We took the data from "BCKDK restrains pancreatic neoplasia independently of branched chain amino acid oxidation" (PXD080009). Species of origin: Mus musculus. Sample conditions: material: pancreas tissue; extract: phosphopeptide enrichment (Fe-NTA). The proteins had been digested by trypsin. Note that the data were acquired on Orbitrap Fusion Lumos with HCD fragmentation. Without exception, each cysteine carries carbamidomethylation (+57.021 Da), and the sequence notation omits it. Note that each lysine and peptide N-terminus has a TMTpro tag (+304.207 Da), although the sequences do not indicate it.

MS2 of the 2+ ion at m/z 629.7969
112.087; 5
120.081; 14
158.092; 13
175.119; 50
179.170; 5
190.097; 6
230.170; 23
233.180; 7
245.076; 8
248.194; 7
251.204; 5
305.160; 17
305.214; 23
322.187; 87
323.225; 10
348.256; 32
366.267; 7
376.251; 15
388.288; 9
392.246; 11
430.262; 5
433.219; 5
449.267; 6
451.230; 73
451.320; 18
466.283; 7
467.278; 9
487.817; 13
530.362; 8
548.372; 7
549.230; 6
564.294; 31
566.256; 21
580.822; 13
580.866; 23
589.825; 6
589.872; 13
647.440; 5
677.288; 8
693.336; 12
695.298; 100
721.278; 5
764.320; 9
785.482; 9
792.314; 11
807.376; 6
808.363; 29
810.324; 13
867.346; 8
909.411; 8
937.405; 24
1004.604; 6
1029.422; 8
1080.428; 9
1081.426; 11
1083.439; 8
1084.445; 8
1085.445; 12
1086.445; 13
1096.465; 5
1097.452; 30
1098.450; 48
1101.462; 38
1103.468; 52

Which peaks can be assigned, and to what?
| m/z | ion |
|---|---|
| 175.119 | y_1 |
| 322.187 | y_2 |
| 451.230 | y_3 |
| 566.256 | y_4 |
| 695.298 | y_5 |
| 810.324 | y_6 |
| 867.346 | y_7 |
| 392.246 | b_1 |
| 449.267 | b_2 |
| 564.294 | b_3 |
| 693.336 | b_4 |
| 808.363 | b_5 |
| 937.405 | b_6 |
| 158.092 | y_1-NH3 |
| 305.160 | y_2-NH3 |
| 433.219 | y_3-H2O |
| 549.230 | y_4-NH3 |
| 677.288 | y_5-H2O |
| 792.314 | y_6-H2O |
| 909.411 | a_6 |
| 245.076 | int N[Deamidated]E |
| 112.087 | Imm-R-NH3 |
| 120.081 | Imm-F |
| 305.214 | intact tag |

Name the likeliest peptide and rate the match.
SGN[Deamidated]EDEFR
Assignment confidence: very high, 99%
Not ruled out: -

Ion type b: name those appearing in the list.
b1, b2, b3, b4, b5 and b6.

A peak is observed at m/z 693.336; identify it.
The ion observed at m/z 693.336 is b_4. It represents the first 4 residues (SGNE), charge 1+.

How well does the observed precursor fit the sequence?
The calculated m/z equals 629.7972; accordingly, the error equals -0.4 ppm.